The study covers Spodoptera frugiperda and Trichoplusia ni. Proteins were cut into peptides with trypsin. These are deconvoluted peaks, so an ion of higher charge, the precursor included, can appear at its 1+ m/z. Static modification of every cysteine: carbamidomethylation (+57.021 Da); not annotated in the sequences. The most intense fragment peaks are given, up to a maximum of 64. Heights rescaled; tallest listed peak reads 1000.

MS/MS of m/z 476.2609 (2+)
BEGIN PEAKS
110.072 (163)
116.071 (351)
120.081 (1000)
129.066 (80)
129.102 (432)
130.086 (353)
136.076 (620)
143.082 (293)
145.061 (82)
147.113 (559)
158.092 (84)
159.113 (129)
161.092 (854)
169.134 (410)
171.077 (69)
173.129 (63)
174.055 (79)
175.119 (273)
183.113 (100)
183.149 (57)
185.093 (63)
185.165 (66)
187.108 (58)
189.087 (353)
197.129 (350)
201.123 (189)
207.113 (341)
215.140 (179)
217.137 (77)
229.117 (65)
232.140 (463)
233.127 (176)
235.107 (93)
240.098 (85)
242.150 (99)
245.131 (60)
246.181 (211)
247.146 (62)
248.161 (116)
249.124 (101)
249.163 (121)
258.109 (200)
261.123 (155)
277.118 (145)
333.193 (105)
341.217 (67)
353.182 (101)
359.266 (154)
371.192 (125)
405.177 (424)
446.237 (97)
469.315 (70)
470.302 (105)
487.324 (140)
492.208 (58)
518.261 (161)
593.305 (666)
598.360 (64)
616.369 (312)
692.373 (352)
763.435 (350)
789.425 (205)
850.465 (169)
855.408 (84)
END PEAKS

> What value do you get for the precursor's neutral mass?
950.507 Da, the result of (m/z minus 1.00728) times 2.

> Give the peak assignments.
147.113 is y1, 246.181 is y2, 359.266 is y3, 487.324 is y4, 616.369 is y5, 763.435 is y6, 850.465 is y7, 189.087 is b2, 129.102 is y1-H2O, 130.086 is y1-NH3, 469.315 is y4-H2O, 470.302 is y4-NH3, 598.360 is y5-H2O, 171.077 is b2-H2O, 161.092 is a2, 341.217 is int. QLV, 353.182 is int. EQL-H2O, 371.192 is int. EQL, 405.177 is int. FEQ, 492.208 is int. SFEQ, 518.261 is int. FEQL, 120.081 is immonium F

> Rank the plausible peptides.
TSFEQLVK (firm, 99%)